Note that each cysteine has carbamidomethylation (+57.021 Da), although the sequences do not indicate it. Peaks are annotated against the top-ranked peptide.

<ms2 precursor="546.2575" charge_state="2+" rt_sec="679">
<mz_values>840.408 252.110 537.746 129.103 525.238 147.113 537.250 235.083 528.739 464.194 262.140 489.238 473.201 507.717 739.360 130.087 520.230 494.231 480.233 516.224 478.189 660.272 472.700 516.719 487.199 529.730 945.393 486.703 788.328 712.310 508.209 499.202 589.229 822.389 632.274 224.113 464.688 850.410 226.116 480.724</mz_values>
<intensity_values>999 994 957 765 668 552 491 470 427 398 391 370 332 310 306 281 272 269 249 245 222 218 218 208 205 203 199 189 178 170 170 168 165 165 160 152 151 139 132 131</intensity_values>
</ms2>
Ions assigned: 147.113 = y1, 262.140 = y2, 739.360 = y6, 840.408 = y7, 489.238 = y8^2, 252.110 = b2, 589.229 = b5, 473.201 = b8^2, 129.103 = y1-18, 130.087 = y1-17, 822.389 = y7-18, 480.233 = y8-18^2, 480.724 = y8-17^2, 235.083 = b2-17, 464.688 = b8-17^2, 224.113 = a2, 537.250 = precursor-18^2, 537.746 = precursor-17^2
Best hit: NHTVDIQDK, carrying a sodium ion in place of a proton (+21.982 Da) at an undetermined site (prob. 90%)
Precursor neutral mass: 1090.500 Da

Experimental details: Protein cleavage by trypsin. Fragmentation: HCD; instrument: LTQ Orbitrap Elite.